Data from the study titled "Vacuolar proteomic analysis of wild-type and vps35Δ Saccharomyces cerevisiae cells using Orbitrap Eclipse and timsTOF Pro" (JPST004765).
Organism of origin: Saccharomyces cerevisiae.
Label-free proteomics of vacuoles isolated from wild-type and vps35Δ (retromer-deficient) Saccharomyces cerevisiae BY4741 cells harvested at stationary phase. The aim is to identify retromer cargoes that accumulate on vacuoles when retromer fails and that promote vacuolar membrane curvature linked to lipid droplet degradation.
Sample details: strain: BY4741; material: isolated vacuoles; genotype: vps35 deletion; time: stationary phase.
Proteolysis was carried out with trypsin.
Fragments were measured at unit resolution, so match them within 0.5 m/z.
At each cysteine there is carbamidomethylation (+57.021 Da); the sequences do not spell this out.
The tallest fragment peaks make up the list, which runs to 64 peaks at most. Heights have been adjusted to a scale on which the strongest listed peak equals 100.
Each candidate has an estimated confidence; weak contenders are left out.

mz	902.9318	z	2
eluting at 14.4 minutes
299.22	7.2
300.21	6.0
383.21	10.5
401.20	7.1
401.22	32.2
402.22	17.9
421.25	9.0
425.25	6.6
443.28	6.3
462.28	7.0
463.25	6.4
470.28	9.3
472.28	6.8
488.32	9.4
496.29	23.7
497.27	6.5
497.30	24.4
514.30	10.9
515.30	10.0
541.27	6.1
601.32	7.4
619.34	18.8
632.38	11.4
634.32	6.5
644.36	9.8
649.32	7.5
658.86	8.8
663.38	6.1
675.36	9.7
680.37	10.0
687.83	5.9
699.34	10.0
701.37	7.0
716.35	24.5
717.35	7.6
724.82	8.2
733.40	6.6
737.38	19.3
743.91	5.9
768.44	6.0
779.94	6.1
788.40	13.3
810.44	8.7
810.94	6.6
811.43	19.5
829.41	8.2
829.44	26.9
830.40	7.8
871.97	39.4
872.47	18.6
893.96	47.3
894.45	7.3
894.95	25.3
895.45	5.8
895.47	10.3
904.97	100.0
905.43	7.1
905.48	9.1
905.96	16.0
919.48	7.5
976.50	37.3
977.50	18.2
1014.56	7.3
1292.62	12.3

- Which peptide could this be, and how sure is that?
  GQNTISDIGDATEDQIK
Match confidence: 0.99

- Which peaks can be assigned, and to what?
  300.21 b3, 383.21 b4-H2O, 401.22 b4, 496.29 b5-H2O, 497.30 b5-NH3, 514.30 b5, 601.32 b6, 632.38 y5, 699.34 b7-NH3, 716.35 b7, 717.35 b7 isotope, 733.40 y6, 810.44 y15^2+, 811.43 b8-H2O, 829.44 b8, 830.40 b8 isotope, 893.96 p-H2O^2+, 919.48 y8, 976.50 y9, 977.50 y9 isotope

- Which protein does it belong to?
  Vacuolar v-SNARE NYV1 (NYV1, Q12255), residues 160 to 176.

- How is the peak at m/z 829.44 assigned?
  The signal at m/z 829.44 corresponds to b8, namely the first 8 residues (GQNTISDI), charge 1+.